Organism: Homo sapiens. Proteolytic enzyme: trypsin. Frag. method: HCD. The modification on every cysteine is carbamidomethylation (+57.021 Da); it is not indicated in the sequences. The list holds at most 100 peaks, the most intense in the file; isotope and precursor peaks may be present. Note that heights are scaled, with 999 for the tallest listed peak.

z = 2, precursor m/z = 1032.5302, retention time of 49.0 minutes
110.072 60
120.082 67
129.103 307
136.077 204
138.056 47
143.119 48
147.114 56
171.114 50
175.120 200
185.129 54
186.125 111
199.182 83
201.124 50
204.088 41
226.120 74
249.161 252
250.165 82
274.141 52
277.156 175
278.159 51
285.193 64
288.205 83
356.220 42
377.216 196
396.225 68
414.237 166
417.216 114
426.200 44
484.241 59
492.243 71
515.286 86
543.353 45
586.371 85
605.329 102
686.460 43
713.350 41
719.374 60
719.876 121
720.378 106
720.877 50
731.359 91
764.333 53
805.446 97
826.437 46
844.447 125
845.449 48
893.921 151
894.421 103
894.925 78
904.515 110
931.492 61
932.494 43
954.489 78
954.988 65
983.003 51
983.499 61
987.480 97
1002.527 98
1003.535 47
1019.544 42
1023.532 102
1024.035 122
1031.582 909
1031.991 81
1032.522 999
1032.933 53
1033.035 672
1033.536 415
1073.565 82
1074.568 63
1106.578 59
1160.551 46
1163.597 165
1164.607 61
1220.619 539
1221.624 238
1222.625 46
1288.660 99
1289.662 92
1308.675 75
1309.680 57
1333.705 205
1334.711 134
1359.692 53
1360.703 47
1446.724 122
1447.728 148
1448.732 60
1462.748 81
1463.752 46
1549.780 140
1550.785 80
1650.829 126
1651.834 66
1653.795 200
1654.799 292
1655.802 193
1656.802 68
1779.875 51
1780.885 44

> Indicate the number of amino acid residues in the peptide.
20 residues.

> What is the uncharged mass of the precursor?
From (m/z − 1.00728) × 2 we get 2063.046 Da.

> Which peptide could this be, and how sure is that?
1) VGKETSELGGSDVSILDTTR	secure, 99%

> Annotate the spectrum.
129.10,a2
143.12,internal LG-CO
171.11,internal LG
175.12,y1
186.13,internal GK
201.12,internal SI
285.19,b3
377.22,y3
396.23,b4-H2O
414.24,b4
492.24,y4
515.29,b5
605.33,y5
713.35,b7-H2O
731.36,b7
805.45,y7
826.44,b8-H2O
844.45,b8
845.45,b8 isotope
904.52,y8
954.49,y18++
954.99,y18++ isotope
983.00,y19++
983.50,y19++ isotope
1019.54,y9
1023.53,p-H2O++
1024.04,p-H2O++ isotope
1106.58,y10
1160.55,b12
1163.60,y11
1164.61,y11 isotope
1220.62,y12
1221.62,y12 isotope
1222.63,y12 2nd isotope
1333.71,y13
1334.71,y13 isotope
1462.75,y14
1463.75,y14 isotope
1549.78,y15
1550.79,y15 isotope
1650.83,y16
1651.83,y16 isotope
1779.88,y17
1780.89,y17 isotope

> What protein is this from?
E3 ubiquitin-protein ligase RNF213 (RNF213, Q63HN8), residues 3515 to 3534.

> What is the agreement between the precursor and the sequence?
Error in ppm: +3.7 (calculated m/z 1032.5264).

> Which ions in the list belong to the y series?
y1, y3, y4, y5, y7, y8, y9, y10, y11, y12, y13, y14, y15, y16, y17, y18 and y19.